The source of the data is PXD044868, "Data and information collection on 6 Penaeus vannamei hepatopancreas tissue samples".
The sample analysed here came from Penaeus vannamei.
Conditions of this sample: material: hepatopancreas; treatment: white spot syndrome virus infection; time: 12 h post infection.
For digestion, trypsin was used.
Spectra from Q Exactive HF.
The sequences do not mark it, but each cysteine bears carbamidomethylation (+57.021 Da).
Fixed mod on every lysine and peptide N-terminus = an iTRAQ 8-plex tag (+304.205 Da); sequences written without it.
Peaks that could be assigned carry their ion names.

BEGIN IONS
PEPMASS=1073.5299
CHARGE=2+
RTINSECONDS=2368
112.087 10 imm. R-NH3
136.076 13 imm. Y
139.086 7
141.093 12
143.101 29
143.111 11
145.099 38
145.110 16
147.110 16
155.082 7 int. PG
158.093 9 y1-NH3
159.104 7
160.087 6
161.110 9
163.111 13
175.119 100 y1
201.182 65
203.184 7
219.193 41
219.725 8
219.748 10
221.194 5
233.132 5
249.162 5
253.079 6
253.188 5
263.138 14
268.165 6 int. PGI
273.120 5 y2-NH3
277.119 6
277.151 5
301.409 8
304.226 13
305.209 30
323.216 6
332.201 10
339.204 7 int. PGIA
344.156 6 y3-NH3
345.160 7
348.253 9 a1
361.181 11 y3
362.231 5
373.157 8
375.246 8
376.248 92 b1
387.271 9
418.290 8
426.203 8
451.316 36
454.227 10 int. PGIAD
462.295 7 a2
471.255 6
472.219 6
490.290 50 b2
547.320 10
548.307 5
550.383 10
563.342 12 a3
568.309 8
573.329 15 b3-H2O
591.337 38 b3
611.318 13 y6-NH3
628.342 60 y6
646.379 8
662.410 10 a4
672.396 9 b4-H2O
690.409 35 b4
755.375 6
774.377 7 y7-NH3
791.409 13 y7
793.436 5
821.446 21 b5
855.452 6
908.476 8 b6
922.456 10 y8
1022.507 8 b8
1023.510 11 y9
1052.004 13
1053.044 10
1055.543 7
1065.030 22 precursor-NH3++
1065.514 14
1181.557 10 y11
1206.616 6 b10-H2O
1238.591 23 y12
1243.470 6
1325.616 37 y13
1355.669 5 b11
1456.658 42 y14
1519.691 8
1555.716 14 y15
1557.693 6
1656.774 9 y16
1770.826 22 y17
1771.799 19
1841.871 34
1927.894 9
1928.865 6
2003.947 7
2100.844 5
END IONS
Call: ANTVMSGGTTMYPGIADR, 0.99
Molecular formula: C83[13C]7H148N25[15N]O30S2
Precursor mass error: -2.3 ppm
Matched intensity: 53%
Bond coverage: 14 of 17
Stretches of unproven order: P13-I15, A16-D17